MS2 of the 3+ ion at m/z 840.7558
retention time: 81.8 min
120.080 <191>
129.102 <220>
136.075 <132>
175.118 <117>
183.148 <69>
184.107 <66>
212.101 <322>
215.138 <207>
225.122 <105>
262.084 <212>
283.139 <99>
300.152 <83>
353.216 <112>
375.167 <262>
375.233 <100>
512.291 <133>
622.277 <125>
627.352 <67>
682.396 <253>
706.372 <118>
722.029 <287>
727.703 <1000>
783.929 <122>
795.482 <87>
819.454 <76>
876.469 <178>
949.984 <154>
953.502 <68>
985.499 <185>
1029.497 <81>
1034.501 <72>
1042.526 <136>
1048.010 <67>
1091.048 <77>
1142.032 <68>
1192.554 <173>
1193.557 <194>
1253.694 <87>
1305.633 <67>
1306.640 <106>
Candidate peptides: {"[Gln->pyro-Glu]-QDLPNAM[Oxidation]NAAEITDK[GG]LGLHSLR": "very high, 99%"}
Modified residues: cyclisation to pyroglutamate on the N-terminus, oxidation on M7 and a diglycine remnant of ubiquitin on K15
Precursor mass error: +0.7 ppm
Share of listed intensity explained: 49%
Bonds covered: 13 of 21
Precursor neutral mass: 2519.246 Da
Assigned peaks: 175.118 (y1) | 283.139 (int PNA) | 375.233 (y3) | 512.291 (y4) | 622.277 (b6) | 627.352 (y10++) | 682.396 (y6) | 727.703 (y19+++) | 783.929 (y13++) | 795.482 (y7) | 819.454 (y14++) | 876.469 (y15++) | 949.984 (y16++) | 953.502 (y17-CH4SO++) | 985.499 (y17++) | 1042.526 (y18++) | 1091.048 (y19++) | 1253.694 (y10)

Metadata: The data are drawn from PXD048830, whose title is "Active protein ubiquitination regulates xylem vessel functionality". In terms of species, the sample is from Arabidopsis thaliana. Recorded for this sample: material: seedling; treatment: dexamethasone (DEX); dose: 10 uM; time: 6 h; medium: Murashige and Skoog medium; extract: ubiquitin remnant (K-ε-GG) peptide immunoprecipitation. Enzyme used for proteolysis: trypsin. The fragmentation method was HCD, and the measurements were made on Q Exactive Plus.